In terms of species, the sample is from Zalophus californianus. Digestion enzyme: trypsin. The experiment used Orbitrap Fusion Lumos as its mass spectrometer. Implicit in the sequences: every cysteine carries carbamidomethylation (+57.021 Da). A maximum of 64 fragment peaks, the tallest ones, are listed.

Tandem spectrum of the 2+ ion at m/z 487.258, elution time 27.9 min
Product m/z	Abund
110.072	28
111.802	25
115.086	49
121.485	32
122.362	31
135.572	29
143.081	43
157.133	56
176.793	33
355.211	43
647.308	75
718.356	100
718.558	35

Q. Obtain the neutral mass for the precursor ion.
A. With 1.00728 as the proton mass, (m/z − 1.00728) × 2 = 972.501 Da.

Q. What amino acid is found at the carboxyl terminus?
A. Lysine (K).

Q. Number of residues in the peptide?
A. 9 residues long.

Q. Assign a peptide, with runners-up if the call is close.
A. AALAEYHAK 99%

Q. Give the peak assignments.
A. 718.356 -> y6; 647.308 -> y5; 115.086 -> a2; 143.081 -> b2; 355.211 -> y3; 110.072 -> imm H